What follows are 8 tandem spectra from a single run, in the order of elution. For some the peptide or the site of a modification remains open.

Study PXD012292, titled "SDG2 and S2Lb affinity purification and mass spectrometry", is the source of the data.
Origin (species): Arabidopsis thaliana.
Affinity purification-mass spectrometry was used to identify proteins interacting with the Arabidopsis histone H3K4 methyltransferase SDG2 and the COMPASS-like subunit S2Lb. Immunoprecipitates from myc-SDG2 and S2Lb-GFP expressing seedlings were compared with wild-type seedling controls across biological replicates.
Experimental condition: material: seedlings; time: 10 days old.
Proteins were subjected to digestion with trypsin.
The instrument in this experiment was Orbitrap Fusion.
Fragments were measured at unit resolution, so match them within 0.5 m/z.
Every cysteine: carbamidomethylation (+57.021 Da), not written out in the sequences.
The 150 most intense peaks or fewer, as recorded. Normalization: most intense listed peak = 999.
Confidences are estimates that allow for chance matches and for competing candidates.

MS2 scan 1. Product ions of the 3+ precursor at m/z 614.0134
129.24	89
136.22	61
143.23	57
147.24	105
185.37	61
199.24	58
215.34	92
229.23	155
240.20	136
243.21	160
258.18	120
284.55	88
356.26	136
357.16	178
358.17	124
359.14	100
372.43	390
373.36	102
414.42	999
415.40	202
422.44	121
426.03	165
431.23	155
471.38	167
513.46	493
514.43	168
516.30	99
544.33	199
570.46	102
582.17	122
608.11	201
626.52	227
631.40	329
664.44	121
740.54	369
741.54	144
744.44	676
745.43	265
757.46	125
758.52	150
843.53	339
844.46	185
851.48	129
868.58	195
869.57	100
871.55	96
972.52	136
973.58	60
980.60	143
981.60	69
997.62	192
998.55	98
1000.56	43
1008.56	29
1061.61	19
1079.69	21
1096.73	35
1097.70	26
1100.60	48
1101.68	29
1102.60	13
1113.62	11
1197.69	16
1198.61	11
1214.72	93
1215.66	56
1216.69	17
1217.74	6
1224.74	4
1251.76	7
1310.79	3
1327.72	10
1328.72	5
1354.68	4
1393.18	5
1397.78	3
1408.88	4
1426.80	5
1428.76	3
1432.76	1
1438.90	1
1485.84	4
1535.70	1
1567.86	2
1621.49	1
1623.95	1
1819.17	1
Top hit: not identified

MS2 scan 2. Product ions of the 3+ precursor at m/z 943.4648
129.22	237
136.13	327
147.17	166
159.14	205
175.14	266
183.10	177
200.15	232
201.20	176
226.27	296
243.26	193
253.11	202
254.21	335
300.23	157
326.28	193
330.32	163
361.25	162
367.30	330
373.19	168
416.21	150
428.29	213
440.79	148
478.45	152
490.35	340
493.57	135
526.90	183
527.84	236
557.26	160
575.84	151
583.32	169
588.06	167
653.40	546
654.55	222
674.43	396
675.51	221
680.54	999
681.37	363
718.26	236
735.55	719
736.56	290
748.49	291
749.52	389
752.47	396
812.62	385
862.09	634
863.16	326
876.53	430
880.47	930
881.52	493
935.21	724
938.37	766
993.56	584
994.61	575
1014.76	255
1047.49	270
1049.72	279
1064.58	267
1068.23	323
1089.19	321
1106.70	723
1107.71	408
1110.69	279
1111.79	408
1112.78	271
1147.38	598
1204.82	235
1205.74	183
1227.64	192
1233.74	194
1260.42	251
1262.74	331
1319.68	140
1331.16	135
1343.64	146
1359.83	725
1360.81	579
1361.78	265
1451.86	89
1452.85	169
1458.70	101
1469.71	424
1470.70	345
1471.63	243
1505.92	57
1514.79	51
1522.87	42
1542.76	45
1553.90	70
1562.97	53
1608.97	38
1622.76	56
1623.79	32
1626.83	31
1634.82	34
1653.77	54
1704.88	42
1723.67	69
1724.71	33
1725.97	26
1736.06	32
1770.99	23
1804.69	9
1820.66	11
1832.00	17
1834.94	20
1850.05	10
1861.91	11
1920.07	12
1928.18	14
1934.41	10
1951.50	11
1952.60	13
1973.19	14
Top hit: [+42.0106]-KEQVFSTYSDNQPGVLIQVYEGER
Chance of being right: 0.50
Matched peaks:
175.14: y1
361.25: y3
490.35: y4
653.40: y5
752.47: y6
880.47: y7
440.79: y7 2+
993.56: y8
1106.70: y9
1205.74: y10
1262.74: y11
1359.83: y12
680.54: y12 2+
300.23: b2
428.29: b3
674.43: b5
1227.64: b10
1469.71: b12
735.55: b12 2+
812.62: b14 2+
862.09: b15 2+
1704.88: b15-H2O
136.13: imm. Y
654.55: y5 isotope
675.51: b5 isotope
881.52: y7 isotope
1107.71: y9 isotope
1360.81: y12 isotope
1470.70: b12 isotope

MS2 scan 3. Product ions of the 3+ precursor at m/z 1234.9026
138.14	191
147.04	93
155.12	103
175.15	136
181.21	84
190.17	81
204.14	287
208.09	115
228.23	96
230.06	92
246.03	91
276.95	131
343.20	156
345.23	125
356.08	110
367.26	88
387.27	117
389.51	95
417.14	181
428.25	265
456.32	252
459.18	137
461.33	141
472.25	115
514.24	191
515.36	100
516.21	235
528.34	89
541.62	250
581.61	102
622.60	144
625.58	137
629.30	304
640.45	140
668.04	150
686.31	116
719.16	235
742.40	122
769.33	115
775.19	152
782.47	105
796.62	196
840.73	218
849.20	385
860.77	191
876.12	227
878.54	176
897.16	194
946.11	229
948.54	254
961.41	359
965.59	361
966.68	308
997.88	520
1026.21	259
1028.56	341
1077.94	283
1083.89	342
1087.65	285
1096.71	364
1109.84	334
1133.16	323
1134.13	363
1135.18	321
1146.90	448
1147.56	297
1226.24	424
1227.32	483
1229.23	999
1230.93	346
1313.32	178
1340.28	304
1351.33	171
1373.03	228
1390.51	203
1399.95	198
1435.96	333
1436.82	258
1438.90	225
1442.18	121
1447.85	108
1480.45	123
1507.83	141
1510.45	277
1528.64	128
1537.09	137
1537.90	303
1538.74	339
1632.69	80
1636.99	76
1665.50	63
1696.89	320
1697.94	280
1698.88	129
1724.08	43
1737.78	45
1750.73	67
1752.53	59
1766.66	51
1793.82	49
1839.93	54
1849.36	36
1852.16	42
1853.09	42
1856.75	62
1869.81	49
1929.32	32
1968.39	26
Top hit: CPEEIGAGDQGHMFGYATDETPELMPLSHVLATK picked at isotope +1
Chance of being right: 0.65
Not ruled out: CPEEIGAGDQ[+0.9840]GHMFGYATDETPELMPLSHVLATK (0.10)
Matched peaks (best match):
147.04: y1
965.59: y9
1096.71: y10
1435.96: y13
1226.24: y22 2+
387.27: b3
516.21: b4
629.30: b5
686.31: b6
961.41: b18 2+
1083.89: b20 2+
1134.13: b21 2+
948.54: y9-NH3
230.06: a2 or y2-H2O
1537.09: y14 or y29 2+
1436.82: y13 isotope

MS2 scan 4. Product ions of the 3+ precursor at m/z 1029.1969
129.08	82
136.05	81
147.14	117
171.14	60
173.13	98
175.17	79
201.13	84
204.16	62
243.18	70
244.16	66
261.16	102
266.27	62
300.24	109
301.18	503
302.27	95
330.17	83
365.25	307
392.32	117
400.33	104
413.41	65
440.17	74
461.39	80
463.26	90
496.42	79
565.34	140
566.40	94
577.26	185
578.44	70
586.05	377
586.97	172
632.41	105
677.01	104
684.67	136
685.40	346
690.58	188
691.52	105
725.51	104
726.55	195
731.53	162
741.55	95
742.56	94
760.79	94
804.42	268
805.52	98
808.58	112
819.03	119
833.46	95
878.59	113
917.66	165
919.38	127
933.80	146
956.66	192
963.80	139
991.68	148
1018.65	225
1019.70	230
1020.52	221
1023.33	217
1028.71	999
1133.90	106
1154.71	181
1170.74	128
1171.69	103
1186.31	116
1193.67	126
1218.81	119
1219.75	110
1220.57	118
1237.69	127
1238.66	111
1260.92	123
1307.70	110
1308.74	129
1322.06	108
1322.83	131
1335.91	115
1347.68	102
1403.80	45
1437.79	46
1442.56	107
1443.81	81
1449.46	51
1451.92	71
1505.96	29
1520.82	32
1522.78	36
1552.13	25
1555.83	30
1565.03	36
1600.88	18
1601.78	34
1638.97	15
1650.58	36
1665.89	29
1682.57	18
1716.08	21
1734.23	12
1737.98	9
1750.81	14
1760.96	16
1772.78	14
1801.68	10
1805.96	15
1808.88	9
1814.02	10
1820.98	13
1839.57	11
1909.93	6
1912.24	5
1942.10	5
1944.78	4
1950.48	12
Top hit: TVPPAVPGIVFLSGGQSEEEATLNLNAMNK picked at isotope +2
Chance of being right: 0.98
Calculated mass: 3082.5645 Da
Species: Arabidopsis thaliana
Matched peaks:
147.14: y1
261.16: y2
392.32: y3
463.26: y4
577.26: y5
690.58: y6
804.42: y7
917.66: y8
1018.65: y9
1218.81: y11
1347.68: y12
1805.96: y17
1442.56: y28 2+
201.13: b2
565.34: b6
1335.91: b14
1520.82: b16
933.80: b19 2+
129.08: y1-H2O
243.18: y2-H2O
173.13: a2
578.44: y5 isotope
691.52: y6 isotope
805.52: y7 isotope
1219.75: y11 isotope

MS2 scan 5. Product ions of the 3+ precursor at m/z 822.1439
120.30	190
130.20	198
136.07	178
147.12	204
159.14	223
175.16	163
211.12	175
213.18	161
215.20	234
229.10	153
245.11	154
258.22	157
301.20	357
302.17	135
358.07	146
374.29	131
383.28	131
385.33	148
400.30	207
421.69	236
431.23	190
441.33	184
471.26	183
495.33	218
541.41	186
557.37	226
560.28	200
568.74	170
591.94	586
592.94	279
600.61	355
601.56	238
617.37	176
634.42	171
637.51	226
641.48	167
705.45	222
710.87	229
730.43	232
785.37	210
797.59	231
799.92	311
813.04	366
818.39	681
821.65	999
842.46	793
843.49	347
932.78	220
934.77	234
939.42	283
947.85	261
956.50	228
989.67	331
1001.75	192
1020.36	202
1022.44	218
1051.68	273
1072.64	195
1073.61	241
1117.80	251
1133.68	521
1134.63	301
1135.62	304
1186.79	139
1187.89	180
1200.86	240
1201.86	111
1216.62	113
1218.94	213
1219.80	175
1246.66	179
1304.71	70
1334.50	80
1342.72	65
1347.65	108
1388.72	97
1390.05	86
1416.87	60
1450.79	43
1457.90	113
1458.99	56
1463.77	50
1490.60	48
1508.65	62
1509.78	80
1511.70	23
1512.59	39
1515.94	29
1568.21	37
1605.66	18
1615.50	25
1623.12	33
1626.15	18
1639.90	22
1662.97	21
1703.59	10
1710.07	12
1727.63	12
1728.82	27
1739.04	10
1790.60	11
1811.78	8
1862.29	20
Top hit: none found

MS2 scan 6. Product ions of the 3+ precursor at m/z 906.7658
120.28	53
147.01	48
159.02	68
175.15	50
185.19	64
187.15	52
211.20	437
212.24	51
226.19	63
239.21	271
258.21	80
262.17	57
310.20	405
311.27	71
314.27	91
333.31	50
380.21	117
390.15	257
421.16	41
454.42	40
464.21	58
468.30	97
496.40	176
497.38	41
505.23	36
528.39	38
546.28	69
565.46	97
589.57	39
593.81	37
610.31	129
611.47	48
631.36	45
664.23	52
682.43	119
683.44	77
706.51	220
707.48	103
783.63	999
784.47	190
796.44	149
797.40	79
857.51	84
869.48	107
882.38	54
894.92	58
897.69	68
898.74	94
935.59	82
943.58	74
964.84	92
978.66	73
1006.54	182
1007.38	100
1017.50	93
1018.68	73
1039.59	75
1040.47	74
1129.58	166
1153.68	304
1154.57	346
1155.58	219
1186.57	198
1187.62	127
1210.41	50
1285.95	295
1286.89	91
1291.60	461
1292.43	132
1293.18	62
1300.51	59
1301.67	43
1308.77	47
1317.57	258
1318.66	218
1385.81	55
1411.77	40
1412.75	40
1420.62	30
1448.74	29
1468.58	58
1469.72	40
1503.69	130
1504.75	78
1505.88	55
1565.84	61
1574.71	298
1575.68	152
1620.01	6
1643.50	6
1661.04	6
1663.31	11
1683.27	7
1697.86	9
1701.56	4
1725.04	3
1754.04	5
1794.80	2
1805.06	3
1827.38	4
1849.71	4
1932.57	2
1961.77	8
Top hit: [+42.0106]-WPLGWPVGAFPGPQGPYYCGVGADK
Chance of being right: 0.85
Calculated mass: 2717.2737 Da
Matched peaks:
262.17: y2
333.31: y3
390.15: y4
546.28: y6
869.48: y8
1129.58: y10
565.46: y10 2+
1186.57: y11
593.81: y11 2+
1411.77: y13
1468.58: y14
1565.84: y15
783.63: y15 2+
496.40: b4
682.43: b5
935.59: b8
1006.54: b9
1153.68: b10
528.39: y6-H2O
978.66: a9
468.30: a4 or b8 2+
706.51: y13 2+ or y7
120.28: imm. F
159.02: imm. W
497.38: b4 isotope
1007.38: b9 isotope
1187.62: y11 isotope
1412.75: y13 isotope
1469.72: y14 isotope

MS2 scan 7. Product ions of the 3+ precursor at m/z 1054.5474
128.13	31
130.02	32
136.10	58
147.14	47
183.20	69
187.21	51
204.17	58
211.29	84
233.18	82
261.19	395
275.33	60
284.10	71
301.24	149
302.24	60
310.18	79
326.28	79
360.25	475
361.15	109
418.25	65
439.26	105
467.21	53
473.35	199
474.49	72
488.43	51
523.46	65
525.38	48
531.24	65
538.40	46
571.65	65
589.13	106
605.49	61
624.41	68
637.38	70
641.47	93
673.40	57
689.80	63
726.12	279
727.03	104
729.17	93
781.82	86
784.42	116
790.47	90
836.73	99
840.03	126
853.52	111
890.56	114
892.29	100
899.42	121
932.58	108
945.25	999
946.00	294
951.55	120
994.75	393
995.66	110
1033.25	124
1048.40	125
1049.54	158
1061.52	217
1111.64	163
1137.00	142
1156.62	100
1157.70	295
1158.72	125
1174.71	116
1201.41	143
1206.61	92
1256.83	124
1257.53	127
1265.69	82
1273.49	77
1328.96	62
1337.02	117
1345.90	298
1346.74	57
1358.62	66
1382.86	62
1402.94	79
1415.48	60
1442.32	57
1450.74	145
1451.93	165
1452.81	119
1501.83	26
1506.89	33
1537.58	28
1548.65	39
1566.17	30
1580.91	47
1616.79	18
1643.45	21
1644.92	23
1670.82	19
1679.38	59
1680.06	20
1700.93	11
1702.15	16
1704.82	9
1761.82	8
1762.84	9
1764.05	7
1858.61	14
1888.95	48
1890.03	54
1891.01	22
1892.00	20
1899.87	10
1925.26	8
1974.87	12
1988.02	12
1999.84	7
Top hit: [+26.0157]-YAVICQENGLVPIVEPEILVDGSHDIQK
Chance of being right: 0.85
Calculated mass: 3160.6115 Da
Matched peaks:
147.14: y1
275.33: y2
784.42: y7
899.42: y8
1111.64: y10
1450.74: y13
726.12: y13 2+
790.47: y14 2+
840.03: y15 2+
1888.95: y17
945.25: y17 2+
994.75: y18 2+
1137.00: y21 2+
1201.41: y22 2+
261.19: b2
360.25: b3
473.35: b4
890.56: b7
1061.52: b9
1174.71: b10
1206.61: y11-H2O
1442.32: y26-H2O 2+
1156.62: b10-H2O
233.18: a2
136.10: imm. Y
361.15: b3 isotope
474.49: b4 isotope
1890.03: y17 isotope

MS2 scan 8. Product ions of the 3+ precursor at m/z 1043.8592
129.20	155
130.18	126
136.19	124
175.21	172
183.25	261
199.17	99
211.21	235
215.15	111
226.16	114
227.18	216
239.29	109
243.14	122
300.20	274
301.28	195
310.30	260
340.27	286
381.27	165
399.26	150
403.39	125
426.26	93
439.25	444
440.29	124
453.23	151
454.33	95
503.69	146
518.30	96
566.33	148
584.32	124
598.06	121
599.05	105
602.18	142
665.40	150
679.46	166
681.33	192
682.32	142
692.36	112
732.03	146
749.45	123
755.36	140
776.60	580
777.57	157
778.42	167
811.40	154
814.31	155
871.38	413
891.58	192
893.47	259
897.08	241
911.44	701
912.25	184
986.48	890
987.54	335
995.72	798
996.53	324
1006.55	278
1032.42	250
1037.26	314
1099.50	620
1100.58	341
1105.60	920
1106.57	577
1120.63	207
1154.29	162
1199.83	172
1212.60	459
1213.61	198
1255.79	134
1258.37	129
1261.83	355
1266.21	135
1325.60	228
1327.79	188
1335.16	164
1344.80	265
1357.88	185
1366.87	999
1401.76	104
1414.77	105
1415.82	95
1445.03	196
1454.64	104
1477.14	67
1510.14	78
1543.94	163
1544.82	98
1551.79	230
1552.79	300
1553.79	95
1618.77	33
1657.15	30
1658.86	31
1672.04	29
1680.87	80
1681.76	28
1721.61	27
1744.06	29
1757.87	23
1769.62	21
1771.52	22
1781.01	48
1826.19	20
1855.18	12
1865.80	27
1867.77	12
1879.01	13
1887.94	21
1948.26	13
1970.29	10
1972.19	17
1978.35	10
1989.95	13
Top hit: unknown